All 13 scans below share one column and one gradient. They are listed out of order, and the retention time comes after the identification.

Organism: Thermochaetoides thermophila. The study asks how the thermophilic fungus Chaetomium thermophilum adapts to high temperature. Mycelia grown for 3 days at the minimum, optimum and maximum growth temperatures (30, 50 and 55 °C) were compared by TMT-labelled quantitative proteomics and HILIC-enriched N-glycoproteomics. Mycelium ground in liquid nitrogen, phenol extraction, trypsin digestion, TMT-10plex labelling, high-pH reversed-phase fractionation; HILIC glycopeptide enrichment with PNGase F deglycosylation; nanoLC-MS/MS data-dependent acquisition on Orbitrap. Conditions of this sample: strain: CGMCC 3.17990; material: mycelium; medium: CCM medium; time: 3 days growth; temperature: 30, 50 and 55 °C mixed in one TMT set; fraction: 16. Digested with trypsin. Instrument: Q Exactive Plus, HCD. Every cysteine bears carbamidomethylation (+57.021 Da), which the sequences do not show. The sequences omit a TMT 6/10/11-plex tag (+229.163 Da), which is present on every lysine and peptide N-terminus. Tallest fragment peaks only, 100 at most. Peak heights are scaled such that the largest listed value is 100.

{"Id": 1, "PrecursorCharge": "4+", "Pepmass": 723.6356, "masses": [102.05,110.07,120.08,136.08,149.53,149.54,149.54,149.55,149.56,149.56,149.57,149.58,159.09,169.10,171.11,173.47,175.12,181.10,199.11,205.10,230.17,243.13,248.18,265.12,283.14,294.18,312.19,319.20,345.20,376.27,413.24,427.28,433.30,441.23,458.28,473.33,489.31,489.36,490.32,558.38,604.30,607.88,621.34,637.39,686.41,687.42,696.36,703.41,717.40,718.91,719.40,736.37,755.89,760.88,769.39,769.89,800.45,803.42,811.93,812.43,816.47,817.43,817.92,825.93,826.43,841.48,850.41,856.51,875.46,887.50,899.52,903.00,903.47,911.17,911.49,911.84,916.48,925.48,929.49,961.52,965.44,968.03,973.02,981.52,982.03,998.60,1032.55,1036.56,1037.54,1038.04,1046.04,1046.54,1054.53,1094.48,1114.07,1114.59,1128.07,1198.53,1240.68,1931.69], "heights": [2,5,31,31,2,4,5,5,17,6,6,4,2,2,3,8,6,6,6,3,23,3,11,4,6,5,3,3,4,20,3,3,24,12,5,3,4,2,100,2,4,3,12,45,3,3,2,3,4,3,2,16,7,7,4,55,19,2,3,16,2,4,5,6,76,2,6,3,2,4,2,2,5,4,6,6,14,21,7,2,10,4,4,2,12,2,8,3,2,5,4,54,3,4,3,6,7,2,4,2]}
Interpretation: DLYDNDESKIPTIEYFGGK
P(correct): 99%
Peak identities:
  102.05 imm(E)
  120.08 imm(F)
  136.08 imm(Y)
  171.11 internal PT-CO
  181.10 internal PT-H2O
  199.11 internal PT
  205.10 internal FG
  230.17 intact tag
  243.13 internal IE
  294.18 internal IPT-H2O
  312.19 internal IPT
  319.20 y4++
  345.20 b1
  376.27 y1
  433.30 y2
  441.23 internal PTIE
  458.28 b2
  490.32 y3
  558.38 internal SKI
  621.34 b3
  637.39 y4
  687.42 internal ESKI
  719.40 y15+++
  736.37 b4
  760.88 b9-H2O++
  769.89 b9++
  800.45 y5
  817.43 b10-H2O++
  817.92 b10-NH3++
  826.43 b10++
  850.41 b5
  899.52 y12++
  916.48 b12-H2O++
  925.48 b12++
  929.49 y6
  965.44 b6
  973.02 b13-H2O++
  982.03 b13++
  1037.54 b14-H2O++
  1038.04 b14-NH3++
  1046.54 b14++
  1094.48 b7
  1128.07 b15++
  1240.68 y9
Eluted at 28.8 min

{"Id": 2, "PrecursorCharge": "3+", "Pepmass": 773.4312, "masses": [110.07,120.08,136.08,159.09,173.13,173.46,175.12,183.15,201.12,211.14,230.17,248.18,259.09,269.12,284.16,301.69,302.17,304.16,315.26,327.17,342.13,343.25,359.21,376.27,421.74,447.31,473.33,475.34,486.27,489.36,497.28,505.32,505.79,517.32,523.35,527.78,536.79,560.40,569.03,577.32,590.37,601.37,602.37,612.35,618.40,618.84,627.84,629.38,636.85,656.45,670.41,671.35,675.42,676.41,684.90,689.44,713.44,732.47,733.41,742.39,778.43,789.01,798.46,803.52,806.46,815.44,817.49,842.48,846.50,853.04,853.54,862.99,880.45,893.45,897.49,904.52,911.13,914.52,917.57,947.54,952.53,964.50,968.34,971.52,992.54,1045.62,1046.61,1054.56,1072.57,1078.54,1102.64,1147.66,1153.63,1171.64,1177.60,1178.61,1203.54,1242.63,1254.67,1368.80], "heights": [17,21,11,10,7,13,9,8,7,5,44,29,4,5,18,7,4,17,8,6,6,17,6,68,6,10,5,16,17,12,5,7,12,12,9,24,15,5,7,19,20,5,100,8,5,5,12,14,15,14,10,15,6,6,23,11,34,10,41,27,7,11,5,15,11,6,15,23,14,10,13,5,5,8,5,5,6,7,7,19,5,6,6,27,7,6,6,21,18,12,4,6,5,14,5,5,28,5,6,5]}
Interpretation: TVSPVEETVTVTLMPEK
P(correct): 99%
Peak identities:
  230.17 intact tag
  284.16 internal VSP
  301.69 y3++
  302.17 internal TVT
  376.27 y1
  505.32 y2
  517.32 b3
  602.37 y3
  713.44 b5
  733.41 y4
  842.48 b6
  846.50 y5
  947.54 y6
  971.52 b7
  1046.61 y7
  1054.56 b8-H2O
  1072.57 b8
  1147.66 y8
  1153.63 b9-H2O
  1171.64 b9
  1254.67 b10-H2O
Eluted at 29.9 min

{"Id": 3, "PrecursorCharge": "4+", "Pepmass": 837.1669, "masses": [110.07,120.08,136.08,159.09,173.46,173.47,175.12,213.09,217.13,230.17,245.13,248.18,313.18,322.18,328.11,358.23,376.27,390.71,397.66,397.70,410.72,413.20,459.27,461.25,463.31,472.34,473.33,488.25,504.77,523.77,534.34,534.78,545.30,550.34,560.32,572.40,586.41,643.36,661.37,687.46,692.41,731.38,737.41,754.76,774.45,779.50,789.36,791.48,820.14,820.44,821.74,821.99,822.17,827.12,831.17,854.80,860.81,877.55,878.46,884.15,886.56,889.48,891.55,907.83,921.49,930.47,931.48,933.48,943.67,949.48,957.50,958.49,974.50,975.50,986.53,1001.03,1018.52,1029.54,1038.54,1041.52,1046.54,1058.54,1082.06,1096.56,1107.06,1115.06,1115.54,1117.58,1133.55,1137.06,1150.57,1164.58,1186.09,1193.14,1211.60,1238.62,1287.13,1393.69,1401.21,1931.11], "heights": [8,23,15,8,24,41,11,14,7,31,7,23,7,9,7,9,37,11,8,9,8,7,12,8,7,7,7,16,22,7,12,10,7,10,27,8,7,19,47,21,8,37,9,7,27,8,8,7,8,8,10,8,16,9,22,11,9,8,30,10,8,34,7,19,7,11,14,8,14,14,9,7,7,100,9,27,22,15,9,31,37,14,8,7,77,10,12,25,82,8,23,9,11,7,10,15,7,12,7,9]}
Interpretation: QTTTLDEDPDSYKEFAAPFWEQLR
P(correct): 99%
Peak identities:
  120.08 imm(F)
  136.08 imm(Y)
  159.09 imm(W)
  175.12 y1
  213.09 internal DP
  217.13 internal PF-CO
  230.17 intact tag
  245.13 internal PF
  328.11 internal DPD
  358.23 b1
  459.27 b2
  488.25 y7++
  523.77 y8++
  545.30 y4
  560.32 b3
  643.36 b4-H2O
  661.37 b4
  731.38 y5
  737.41 internal SYKE
  774.45 b5
  820.44 internal PDSYK
  878.46 y6
  889.48 b6
  949.48 internal PDSYKE
  957.50 y13++
  958.49 y7-NH3
  975.50 y7
  1001.03 y14++
  1018.52 b7
  1041.52 b14++
  1046.54 y8
  1058.54 y15++
  1107.06 y16++
  1115.06 b15++
  1115.54 b8-H2O
  1117.58 y9
  1133.55 b8
  1150.57 b16++
  1164.58 y17++
  1186.09 b17++
  1393.69 y11
Probable second peptide in the scan: IDATANDVPDDIM[Oxidation]GFPTIK, charge 3, m/z 836.44; its peaks: y1 376.27, y4 687.46, y6 891.55, b7 930.47, b8 1029.54
Eluted at 32.8 min

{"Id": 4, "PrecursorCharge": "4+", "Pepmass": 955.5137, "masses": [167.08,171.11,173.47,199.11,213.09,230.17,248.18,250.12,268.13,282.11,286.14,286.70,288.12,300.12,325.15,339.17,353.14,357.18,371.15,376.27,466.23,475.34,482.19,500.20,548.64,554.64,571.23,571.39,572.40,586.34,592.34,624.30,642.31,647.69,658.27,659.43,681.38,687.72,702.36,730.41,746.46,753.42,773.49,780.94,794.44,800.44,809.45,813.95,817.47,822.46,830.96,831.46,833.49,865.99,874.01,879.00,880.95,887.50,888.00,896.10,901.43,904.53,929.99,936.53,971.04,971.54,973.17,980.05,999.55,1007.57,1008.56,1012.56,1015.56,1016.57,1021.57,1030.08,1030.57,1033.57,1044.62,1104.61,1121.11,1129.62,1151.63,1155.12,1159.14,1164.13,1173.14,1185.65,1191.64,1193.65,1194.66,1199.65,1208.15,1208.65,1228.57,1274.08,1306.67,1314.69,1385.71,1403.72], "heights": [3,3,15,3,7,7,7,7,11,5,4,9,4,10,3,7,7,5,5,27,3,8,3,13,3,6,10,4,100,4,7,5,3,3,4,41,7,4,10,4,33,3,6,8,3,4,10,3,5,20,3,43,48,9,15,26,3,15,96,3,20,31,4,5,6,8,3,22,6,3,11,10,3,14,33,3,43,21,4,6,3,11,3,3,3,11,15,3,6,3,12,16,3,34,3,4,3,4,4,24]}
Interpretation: KADRDQVSTTTLPSTPTSAPDSAEASSSPVK
P(correct): 99%
Peak identities:
  171.11 internal TP-CO
  199.11 internal TP
  213.09 internal PD
  230.17 intact tag
  268.13 internal PST-H2O
  282.11 internal PDS-H2O
  286.14 internal PST
  286.70 y3++
  288.12 internal SAE
  300.12 internal PDS
  357.18 internal PTSA
  371.15 internal SAPD
  376.27 y1
  475.34 y2
  500.20 internal PDSAE
  554.64 b11+++
  571.23 internal PDSAEA
  572.40 y3
  592.34 b12+++
  659.43 y4
  702.36 y12++
  730.41 b9++
  746.46 y5
  753.42 b17+++
  773.49 b3
  780.94 b10++
  822.46 b11-H2O++
  831.46 b11++
  833.49 y6
  879.00 b12-H2O++
  887.50 y7-NH3
  888.00 b12++
  904.53 y7
  936.53 b13++
  971.04 b14-H2O++
  971.54 b14-H2O++ isotope
  980.05 b14++
  1015.56 y8-H2O
  1021.57 b15-H2O++
  1030.57 b15++
  1033.57 y8
  1044.62 b5
  1104.61 y9
  1121.11 b17-NH3++
  1129.62 b17++
  1164.13 b18-H2O++
  1173.14 b18++
  1191.64 y10
  1199.65 b19-H2O++
  1208.65 b19++
  1306.67 y11
  1314.69 b21++
  1385.71 y12-H2O
  1403.72 y12
Eluted at 15.1 min

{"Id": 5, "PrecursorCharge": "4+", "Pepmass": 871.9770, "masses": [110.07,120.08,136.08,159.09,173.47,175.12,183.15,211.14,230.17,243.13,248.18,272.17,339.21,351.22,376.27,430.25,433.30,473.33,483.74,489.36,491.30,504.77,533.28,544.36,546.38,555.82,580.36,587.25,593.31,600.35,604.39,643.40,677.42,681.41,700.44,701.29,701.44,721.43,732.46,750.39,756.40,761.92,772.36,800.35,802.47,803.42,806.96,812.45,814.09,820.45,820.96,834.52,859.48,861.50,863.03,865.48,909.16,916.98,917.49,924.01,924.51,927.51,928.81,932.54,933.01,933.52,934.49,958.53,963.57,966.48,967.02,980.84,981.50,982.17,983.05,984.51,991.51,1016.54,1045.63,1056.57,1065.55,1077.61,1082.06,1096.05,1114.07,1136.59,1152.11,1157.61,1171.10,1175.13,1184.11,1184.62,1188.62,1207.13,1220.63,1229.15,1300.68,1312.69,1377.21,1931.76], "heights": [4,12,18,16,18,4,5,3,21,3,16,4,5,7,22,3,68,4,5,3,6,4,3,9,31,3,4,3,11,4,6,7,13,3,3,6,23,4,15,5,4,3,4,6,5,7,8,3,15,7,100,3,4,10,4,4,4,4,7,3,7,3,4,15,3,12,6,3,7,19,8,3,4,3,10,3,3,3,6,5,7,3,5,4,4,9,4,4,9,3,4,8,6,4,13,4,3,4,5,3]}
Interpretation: AEYPFEVAFKPQVM[Oxidation]DNVLAEWLGK
P(correct): 99%
Peak identities:
  120.08 imm(F)
  136.08 imm(Y)
  159.09 imm(W)
  230.17 intact tag
  376.27 y1
  430.25 b2
  433.30 y2
  546.38 y3
  587.25 internal PQVM[Oxidation]D
  593.31 b3
  701.29 internal PQVM[Oxidation]DN
  732.46 y4
  812.45 b10-NH3++
  820.96 b10++
  861.50 y5
  924.51 b12-H2O++
  932.54 y6
  933.52 b12++
  966.48 b6
  983.05 b13++
  1045.63 y7
  1056.57 b14++
  1065.55 b7
  1114.07 b15++
  1136.59 b8
  1171.10 b16++
  1220.63 b17++
  1312.69 b19++
  1377.21 b20++
Eluted at 35.2 min

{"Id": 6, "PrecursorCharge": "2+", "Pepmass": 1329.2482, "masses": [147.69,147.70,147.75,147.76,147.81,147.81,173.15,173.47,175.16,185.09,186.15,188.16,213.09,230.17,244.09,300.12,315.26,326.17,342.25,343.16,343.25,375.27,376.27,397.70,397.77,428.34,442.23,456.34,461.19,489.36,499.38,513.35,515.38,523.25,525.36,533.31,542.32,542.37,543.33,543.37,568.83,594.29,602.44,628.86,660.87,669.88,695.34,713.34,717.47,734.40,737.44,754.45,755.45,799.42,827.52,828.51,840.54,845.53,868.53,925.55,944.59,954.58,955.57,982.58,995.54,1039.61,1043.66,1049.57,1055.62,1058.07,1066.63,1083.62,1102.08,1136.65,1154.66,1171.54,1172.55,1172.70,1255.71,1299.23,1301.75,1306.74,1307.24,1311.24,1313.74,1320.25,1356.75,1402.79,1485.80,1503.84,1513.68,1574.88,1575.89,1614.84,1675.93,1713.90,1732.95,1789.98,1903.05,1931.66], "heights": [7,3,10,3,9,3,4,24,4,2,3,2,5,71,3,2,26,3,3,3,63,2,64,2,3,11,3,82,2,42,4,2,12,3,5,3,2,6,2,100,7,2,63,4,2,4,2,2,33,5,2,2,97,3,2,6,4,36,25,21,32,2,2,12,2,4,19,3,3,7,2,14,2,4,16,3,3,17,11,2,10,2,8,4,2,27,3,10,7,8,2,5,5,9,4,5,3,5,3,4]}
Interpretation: LLSPDLGGTATTEEVVQDILK
P(correct): 99%
Peak identities:
  185.09 internal SP
  213.09 internal PD
  230.17 intact tag
  244.09 internal QD
  300.12 internal SPD
  315.26 a1
  326.17 internal PDL
  343.16 internal VQD
  343.25 b1
  376.27 y1
  428.34 a2
  442.23 internal VVQD
  456.34 b2
  461.19 internal TTEE
  489.36 y2
  515.38 a3
  525.36 b3-H2O
  543.37 b3
  602.44 y3
  717.47 y4
  737.44 b5-H2O
  755.45 b5
  827.52 y5-H2O
  828.51 y5-NH3
  840.54 a6
  845.53 y5
  868.53 b6
  925.55 b7
  944.59 y6
  954.58 a8
  982.58 b8
  1043.66 y7
  1055.62 a9
  1058.07 y18++
  1083.62 b9
  1136.65 b10-H2O
  1154.66 b10
  1172.70 y8
  1255.71 b11
  1301.75 y9
  1320.25 precursor-H2O++
  1356.75 b12
  1402.79 y10
  1485.80 b13
  1503.84 y11
  1574.88 y12
  1575.89 y12 isotope
  1614.84 b14
  1675.93 y13
  1713.90 b15
  1732.95 y14
  1789.98 y15
  1903.05 y16
Eluted at 35.3 min

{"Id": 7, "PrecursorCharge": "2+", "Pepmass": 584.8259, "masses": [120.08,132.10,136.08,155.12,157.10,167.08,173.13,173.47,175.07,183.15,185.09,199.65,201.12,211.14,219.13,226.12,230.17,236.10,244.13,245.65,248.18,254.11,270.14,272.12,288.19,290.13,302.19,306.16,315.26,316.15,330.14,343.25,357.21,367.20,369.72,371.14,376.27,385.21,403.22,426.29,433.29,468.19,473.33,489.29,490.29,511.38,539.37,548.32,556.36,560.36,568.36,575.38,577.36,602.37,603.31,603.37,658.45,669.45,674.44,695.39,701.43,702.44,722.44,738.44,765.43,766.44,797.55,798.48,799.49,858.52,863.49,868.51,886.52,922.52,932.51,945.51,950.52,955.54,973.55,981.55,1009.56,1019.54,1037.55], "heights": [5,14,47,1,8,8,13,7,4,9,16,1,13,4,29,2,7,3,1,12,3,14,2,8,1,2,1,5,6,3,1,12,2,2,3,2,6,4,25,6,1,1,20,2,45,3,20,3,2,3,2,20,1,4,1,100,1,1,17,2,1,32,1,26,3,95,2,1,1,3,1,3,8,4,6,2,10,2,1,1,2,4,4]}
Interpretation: IM[Oxidation]LYPSSI
P(correct): 99%
Peak identities:
  132.10 y1
  136.08 imm(Y)
  157.10 internal PS-CO
  167.08 internal PS-H2O
  175.07 internal SS
  185.09 internal PS
  201.12 y2-H2O
  219.13 y2
  230.17 intact tag
  254.11 internal PSS-H2O
  272.12 internal PSS
  306.16 y3
  315.26 a1
  343.25 b1
  385.21 y4-H2O
  403.22 y4
  426.29 b2-CH4SO
  490.29 b2
  539.37 b3-CH4SO
  575.38 a3
  603.37 b3
  702.44 b4-CH4SO
  738.44 a4
  766.44 b4
  799.49 b5-CH4SO
  863.49 b5
  886.52 b6-CH4SO
  922.52 a6
  932.51 b6-H2O
  950.52 b6
  973.55 b7-CH4SO
  1009.56 a7
  1019.54 b7-H2O
  1037.55 b7
Eluted at 30.7 min

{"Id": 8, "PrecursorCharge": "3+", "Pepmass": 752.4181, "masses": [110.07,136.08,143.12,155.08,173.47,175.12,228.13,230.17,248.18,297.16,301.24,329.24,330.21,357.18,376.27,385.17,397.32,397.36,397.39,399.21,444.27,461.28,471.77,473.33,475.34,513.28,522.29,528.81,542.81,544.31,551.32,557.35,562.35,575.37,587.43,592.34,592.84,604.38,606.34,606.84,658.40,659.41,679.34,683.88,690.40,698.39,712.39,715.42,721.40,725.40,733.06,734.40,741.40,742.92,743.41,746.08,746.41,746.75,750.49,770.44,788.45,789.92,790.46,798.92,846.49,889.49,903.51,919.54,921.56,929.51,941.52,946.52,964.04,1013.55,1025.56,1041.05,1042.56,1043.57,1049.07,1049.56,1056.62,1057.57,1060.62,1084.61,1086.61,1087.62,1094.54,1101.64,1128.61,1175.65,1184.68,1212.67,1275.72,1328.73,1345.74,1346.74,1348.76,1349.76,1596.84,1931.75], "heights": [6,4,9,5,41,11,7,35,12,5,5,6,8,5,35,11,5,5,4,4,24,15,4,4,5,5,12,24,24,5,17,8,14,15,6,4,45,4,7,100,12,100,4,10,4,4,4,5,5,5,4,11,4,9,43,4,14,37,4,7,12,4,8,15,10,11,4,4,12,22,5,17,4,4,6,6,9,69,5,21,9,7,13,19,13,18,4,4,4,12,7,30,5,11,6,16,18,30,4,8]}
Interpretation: KYGNYQPGTEPWK
P(correct): 99%
Peak identities:
  136.08 imm(Y)
  155.08 internal PG
  230.17 intact tag
  330.21 y3++
  376.27 y1
  385.17 internal PGTE
  461.28 b4++
  513.28 y7-H2O++
  522.29 y7++
  542.81 b5++
  562.35 y2
  587.43 b1
  606.84 b6++
  659.41 y3
  683.88 b8++
  725.40 b9-H2O++
  734.40 b9++
  746.41 precursor-H2O+++
  746.75 precursor-NH3+++
  750.49 b2
  770.44 y4-H2O
  788.45 y4
  789.92 b10-H2O++
  798.92 b10++
  889.49 y5
  921.56 b4
  946.52 y6
  1025.56 y7-H2O
  1043.57 y7
  1056.62 a5
  1084.61 b5
  1184.68 a6
  1212.67 b6
  1596.84 b10
Probable second peptide in the scan: VDLTGVDQAK, charge 2, m/z 752.44; its peaks: b2 444.27, b3 557.35, y3 575.37, b4 658.40, y4 690.40, b5 715.42, y6 846.49, b7 929.51, b8 1057.57, y8 1060.62, b9 1128.61, y9 1175.65
Eluted at 19.8 min

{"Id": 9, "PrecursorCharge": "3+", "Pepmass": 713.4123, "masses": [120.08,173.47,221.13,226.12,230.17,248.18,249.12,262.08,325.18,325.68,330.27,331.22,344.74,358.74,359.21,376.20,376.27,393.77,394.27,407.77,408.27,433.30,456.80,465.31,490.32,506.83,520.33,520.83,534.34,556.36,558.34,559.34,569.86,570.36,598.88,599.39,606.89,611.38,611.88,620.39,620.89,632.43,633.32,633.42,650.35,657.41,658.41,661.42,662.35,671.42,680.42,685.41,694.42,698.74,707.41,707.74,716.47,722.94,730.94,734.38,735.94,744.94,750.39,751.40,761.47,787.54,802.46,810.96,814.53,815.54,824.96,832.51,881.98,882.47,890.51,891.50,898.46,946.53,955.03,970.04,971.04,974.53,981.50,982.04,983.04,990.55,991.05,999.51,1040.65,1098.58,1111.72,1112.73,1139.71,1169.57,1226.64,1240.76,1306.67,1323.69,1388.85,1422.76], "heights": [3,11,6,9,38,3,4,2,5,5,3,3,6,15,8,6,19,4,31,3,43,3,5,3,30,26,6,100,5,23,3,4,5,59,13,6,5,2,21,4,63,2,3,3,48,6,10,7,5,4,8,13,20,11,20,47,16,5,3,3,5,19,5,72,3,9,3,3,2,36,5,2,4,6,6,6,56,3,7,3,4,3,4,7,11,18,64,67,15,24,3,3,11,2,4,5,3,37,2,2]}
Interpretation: EKVPQVTFTCNK
P(correct): 99%
Peak identities:
  120.08 imm(F)
  221.13 internal TF-CO
  226.12 internal PQ
  230.17 intact tag
  249.12 internal TF
  262.08 internal TC
  325.18 internal VPQ
  325.68 y3++
  331.22 a1
  358.74 b2++
  359.21 b1
  376.20 y4++
  376.27 y1
  408.27 b3++
  456.80 b4++
  490.32 y2
  520.83 b5++
  570.36 b6++
  611.88 b7-H2O++
  620.89 b7++
  633.32 y3-NH3
  650.35 y3
  662.35 y9++
  685.41 b8-H2O++
  694.42 b8++
  707.41 precursor-H2O+++
  707.74 precursor-NH3+++
  716.47 b2
  735.94 b9-H2O++
  744.94 b9++
  751.40 y4
  787.54 a3
  815.54 b3
  824.96 b10++
  881.98 b11++
  890.51 y11++
  898.46 y5
  981.50 y6-H2O
  999.51 y6
  1040.65 b5
  1098.58 y7
  1111.72 a6
  1112.73 a6 isotope
  1139.71 b6
  1226.64 y8
  1240.76 b7
  1306.67 y9-NH3
  1323.69 y9
  1422.76 y10
Eluted at 18.7 min

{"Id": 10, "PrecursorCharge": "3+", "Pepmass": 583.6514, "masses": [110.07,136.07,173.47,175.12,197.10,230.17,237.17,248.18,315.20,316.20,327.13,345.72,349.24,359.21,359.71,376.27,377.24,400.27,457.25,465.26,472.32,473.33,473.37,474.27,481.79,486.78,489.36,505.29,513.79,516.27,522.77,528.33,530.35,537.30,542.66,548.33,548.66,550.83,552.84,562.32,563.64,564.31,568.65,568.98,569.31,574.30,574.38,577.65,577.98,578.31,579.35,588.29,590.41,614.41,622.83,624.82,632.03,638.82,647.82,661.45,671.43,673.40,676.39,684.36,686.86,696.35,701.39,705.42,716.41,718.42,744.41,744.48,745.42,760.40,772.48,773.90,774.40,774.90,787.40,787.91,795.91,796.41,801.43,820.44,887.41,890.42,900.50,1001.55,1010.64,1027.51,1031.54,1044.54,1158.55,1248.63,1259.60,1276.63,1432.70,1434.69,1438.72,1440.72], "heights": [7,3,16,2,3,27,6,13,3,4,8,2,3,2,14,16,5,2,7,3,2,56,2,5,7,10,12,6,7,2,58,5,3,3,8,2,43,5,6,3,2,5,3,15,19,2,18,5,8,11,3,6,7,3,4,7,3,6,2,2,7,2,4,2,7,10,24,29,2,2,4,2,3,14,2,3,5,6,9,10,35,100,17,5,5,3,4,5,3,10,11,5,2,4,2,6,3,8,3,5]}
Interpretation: FQGRPNDMTPK
P(correct): 90%
Peak identities:
  230.17 intact tag
  237.17 y2++
  327.13 internal PND
  349.24 a1
  359.71 b4++
  376.27 y1
  377.24 b1
  465.26 b6++
  473.33 y2
  505.29 b2
  516.27 y7++
  522.77 b7++
  562.32 b3
  574.38 y3
  577.65 precursor-H2O+++
  577.98 precursor-NH3+++
  578.31 precursor-NH3+++ isotope
  588.29 b8++
  622.83 y9++
  638.82 b9++
  686.86 y10++
  701.39 b4-NH3
  705.42 y4
  718.42 b4
  820.44 y5
  1027.51 b7-NH3
  1031.54 y7
  1044.54 b7
  1158.55 b8-NH3
  1248.63 a9
  1259.60 b9-NH3
  1276.63 b9
Eluted at 13.8 min

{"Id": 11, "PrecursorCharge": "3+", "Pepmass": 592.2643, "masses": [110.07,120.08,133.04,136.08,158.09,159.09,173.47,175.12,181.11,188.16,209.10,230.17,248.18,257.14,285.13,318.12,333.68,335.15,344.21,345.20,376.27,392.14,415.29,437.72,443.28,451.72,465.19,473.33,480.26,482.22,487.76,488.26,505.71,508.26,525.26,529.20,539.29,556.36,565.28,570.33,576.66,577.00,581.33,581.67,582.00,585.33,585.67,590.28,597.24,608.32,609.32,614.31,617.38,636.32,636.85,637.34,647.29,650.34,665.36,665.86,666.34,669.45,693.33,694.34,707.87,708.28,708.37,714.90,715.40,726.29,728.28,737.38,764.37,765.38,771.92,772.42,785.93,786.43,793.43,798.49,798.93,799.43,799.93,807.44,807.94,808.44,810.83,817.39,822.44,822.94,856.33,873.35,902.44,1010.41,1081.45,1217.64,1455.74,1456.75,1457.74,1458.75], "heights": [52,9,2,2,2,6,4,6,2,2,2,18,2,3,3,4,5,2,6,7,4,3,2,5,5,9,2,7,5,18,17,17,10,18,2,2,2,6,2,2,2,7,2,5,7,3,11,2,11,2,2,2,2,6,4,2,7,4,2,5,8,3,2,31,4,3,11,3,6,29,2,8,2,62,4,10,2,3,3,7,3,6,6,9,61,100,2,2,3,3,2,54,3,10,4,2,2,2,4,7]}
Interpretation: DYWAHFEDFCR
P(correct): 99%
Peak identities:
  110.07 imm(H)
  120.08 imm(F)
  133.04 imm(C(cam))
  136.08 imm(Y)
  158.09 y1-NH3
  159.09 imm(W)
  175.12 y1
  181.11 internal AH-CO
  209.10 internal AH
  230.17 intact tag
  257.14 internal HF-CO
  285.13 internal HF
  318.12 y2-NH3
  335.15 y2
  345.20 b1
  392.14 internal FED
  451.72 b5++
  465.19 y3-NH3
  480.26 a2
  482.22 y3
  505.71 y7++
  508.26 b2
  525.26 b6++
  529.20 internal HFED
  597.24 y4
  647.29 b8++
  666.34 a3
  694.34 b3
  708.28 y5-H2O
  726.29 y5
  737.38 a4
  765.38 b4
  856.33 y6-NH3
  873.35 y6
  902.44 b5
  1010.41 y7
  1081.45 y8
Eluted at 26.3 min

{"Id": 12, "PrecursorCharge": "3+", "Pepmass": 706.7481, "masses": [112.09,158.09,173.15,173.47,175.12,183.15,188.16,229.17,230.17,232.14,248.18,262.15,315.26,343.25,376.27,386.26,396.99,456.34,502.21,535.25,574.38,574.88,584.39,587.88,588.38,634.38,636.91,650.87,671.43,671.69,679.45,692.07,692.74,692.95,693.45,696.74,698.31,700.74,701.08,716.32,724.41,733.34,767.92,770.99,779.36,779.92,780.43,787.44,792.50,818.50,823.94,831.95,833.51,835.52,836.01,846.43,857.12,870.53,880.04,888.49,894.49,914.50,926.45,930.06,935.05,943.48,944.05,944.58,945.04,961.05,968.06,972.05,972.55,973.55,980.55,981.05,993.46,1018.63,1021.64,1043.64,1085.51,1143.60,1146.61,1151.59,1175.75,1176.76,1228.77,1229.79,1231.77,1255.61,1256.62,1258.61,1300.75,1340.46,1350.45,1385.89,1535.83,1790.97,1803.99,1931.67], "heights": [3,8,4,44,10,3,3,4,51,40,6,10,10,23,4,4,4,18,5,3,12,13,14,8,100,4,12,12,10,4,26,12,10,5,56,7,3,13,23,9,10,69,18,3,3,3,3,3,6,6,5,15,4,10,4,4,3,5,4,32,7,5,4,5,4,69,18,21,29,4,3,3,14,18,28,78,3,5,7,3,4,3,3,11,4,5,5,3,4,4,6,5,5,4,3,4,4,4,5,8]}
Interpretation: LLQSFKPIPTSSEGR
P(correct): 99%
Peak identities:
  112.09 imm(R-NH3)
  158.09 y1-NH3
  175.12 y1
  230.17 intact tag
  232.14 y2
  315.26 a1
  343.25 b1
  456.34 b2
  502.21 internal PTSSE
  535.25 y5
  584.39 b3
  588.38 b6++
  636.91 b7++
  650.87 y10++
  671.43 b4
  693.45 b8++
  700.74 precursor-H2O+++
  701.08 precursor-NH3+++
  716.32 y7-NH3
  724.41 y11++
  733.34 y7
  767.92 y12++
  792.50 b10++
  818.50 b5
  831.95 y13++
  836.01 b11++
  846.43 y8
  870.53 b12-H2O++
  888.49 y14++
  926.45 y9-NH3
  935.05 b13-H2O++
  943.48 y9
  944.05 b13++
  972.55 b14++
  1175.75 b6
  1176.76 b6 isotope
  1300.75 y10
  1385.89 b8
Eluted at 24.4 min

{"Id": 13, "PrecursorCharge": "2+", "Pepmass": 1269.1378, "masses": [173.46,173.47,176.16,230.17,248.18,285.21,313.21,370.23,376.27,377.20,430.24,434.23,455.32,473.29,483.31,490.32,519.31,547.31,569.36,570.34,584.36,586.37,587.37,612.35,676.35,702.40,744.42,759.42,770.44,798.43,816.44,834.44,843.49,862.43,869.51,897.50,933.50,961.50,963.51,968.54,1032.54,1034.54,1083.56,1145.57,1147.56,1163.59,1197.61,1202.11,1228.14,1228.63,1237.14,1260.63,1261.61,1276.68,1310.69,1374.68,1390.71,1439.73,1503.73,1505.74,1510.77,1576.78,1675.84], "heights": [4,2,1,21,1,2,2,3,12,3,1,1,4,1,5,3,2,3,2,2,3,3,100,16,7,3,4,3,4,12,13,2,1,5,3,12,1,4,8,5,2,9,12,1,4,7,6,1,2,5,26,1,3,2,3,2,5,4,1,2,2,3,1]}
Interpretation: M[Oxidation]GLEWVADNIEAFGGDPNK
P(correct): 99%
Peak identities:
  230.17 intact tag
  370.23 b2-CH4SO
  376.27 y1
  377.20 b1
  434.23 b2
  473.29 y2-NH3
  483.31 b3-CH4SO
  490.32 y2
  519.31 a3
  547.31 b3
  569.36 y3-H2O
  570.34 y3-NH3
  587.37 y3
  612.35 b4-CH4SO
  676.35 b4
  702.40 y4
  759.42 y5
  798.43 y6-H2O
  816.44 y6
  862.43 b5
  897.50 b6-CH4SO
  933.50 a6
  961.50 b6
  963.51 y7
  968.54 b7-CH4SO
  1032.54 b7
  1034.54 y8
  1083.56 b8-CH4SO
  1145.57 y9-H2O
  1147.56 b8
  1163.59 y9
  1197.61 b9-CH4SO
  1237.14 precursor-CH4SO++
  1260.63 precursor-NH3++
  1261.61 b9
  1276.68 y10
  1310.69 b10-CH4SO
  1374.68 b10
  1390.71 y11
  1439.73 b11-CH4SO
  1503.73 b11
  1505.74 y12
  1510.77 b12-CH4SO
  1576.78 y13
  1675.84 y14
Eluted at 34.1 min